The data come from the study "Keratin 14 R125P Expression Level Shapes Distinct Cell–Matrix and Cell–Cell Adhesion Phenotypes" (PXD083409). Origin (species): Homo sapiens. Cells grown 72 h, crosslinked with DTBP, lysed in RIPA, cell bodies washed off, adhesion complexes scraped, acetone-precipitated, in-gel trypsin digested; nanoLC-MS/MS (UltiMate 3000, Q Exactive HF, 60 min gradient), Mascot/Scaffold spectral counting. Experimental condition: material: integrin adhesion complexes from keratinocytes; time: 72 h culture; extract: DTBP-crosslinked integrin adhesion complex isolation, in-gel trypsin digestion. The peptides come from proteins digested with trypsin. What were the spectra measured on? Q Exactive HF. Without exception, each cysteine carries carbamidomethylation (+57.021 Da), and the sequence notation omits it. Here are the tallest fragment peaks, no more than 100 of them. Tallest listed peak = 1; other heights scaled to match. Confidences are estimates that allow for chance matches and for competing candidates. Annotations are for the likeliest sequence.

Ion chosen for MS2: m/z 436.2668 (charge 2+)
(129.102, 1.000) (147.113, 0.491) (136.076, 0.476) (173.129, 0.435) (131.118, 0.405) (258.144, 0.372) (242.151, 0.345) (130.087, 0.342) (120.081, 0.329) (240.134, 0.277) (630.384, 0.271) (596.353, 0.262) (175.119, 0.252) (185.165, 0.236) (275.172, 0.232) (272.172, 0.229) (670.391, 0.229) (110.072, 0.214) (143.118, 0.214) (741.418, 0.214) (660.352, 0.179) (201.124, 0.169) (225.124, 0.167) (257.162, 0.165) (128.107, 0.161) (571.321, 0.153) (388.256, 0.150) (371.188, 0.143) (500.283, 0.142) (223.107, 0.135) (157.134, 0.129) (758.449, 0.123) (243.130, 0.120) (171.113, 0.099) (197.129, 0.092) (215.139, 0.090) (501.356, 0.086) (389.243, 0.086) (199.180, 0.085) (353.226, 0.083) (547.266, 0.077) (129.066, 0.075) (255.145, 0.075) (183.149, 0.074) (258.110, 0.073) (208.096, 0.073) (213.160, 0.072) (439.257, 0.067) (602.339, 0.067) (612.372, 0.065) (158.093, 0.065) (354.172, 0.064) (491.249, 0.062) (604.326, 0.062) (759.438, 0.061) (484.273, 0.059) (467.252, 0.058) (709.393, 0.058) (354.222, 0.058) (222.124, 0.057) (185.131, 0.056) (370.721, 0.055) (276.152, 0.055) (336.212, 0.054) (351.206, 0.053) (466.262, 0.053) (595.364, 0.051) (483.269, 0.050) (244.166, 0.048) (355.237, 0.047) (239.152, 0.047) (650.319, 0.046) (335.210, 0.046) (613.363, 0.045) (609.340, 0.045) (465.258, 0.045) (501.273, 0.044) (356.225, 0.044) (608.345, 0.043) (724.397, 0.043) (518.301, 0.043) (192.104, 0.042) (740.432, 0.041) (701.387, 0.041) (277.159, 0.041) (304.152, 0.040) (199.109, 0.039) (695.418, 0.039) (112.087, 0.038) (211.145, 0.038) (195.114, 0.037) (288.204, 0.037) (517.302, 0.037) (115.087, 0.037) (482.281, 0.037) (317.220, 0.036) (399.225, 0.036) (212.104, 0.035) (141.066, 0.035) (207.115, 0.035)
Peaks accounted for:
147.11: y1
275.17: y2
388.26: y3
630.38: y5
758.45: y6
242.15: b2
484.27: b4
129.10: y1-H2O
130.09: y1-NH3
257.16: y2-H2O
258.14: y2-NH3
612.37: y5-H2O
613.36: y5-NH3
740.43: y6-H2O
741.42: y6-NH3
370.72: y6-H2O(2+)
225.12: b2-NH3
466.26: b4-H2O
467.25: b4-NH3
355.24: LIQ internal
Proposed peptide: LQELIQK, 90%
Chemical formula: C39H70N10O12
Theoretical neutral mass: 870.5175 Da
Intensity explained: 35%
Precursor neutral mass: 870.519 Da
Order not fixed by the main ion series: E3-L4